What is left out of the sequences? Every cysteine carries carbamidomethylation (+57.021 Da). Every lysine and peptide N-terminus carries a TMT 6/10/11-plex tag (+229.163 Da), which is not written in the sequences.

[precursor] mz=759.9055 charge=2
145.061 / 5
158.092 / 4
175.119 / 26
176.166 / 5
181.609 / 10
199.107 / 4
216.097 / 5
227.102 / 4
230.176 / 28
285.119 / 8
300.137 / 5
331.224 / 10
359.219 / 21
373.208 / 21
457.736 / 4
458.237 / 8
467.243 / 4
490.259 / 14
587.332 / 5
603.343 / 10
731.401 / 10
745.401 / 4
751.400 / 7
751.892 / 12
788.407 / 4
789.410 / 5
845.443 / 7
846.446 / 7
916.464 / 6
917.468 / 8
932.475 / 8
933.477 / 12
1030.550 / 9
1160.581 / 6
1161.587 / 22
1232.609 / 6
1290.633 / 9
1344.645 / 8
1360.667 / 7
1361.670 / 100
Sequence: EMLQNSPMALR
Confidence: 99%
Mods: only the fixed ones
Chemical formula: C61[13C]4H112N17[15N]O19S2
Calculated monoisotopic mass: 1517.7897 Da
Species: Escherichia coli
Measured neutral mass: 1517.796 Da
Residues the ladder does not order: P7-M8, A9-L10
Explained peaks: y1-NH3 = 158.09; y1 = 175.12; PMA internal = 300.14; a1 = 331.22; b1 = 359.22; b2 = 490.26; y5 = 587.33; b3 = 603.34; b4 = 731.40; prec-NH3++ = 751.40; y7 = 788.41; b5 = 845.44; b5 M+1 = 846.45; y8 = 916.46; b6 = 932.48; b8 = 1160.58

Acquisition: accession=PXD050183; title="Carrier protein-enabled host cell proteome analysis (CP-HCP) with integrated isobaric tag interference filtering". Source organism: Escherichia coli. Sample conditions: strain: DH5-alpha; material: cell lysate digest; medium: LB broth. Digestion: trypsin. Fragmentation was carried out by HCD, with Orbitrap Fusion as the instrument.